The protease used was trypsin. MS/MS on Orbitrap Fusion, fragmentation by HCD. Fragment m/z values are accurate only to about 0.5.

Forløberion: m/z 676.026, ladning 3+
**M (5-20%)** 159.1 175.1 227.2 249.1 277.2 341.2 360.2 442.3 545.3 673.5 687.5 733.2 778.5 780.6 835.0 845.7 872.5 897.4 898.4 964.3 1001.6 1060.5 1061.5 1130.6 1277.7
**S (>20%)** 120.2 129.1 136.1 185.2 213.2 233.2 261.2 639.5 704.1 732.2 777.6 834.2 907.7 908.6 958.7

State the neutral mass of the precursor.
The value is 2025.056 Da, the product of (m/z − 1.00728) and 3.

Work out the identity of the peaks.
175.1 is y1, 545.3 is y4, 673.5 is y5, 872.5 is y7, 1001.6 is y8, 1130.6 is y9, 1277.7 is y10, 639.5 is y10 2+, 704.1 is y11 2+, 777.6 is y12 2+, 834.2 is y13 2+, 907.7 is y14 2+, 964.3 is y15 2+, 213.2 is b2, 360.2 is b3, 185.2 is a2, 120.2 is imm F

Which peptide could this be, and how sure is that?
VLFLFEFEEQAKELQR
Confidence in the match: 99%

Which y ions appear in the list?
y1, y4, y5, y7, y8, y9, y10, y11, y12, y13, y14 and y15.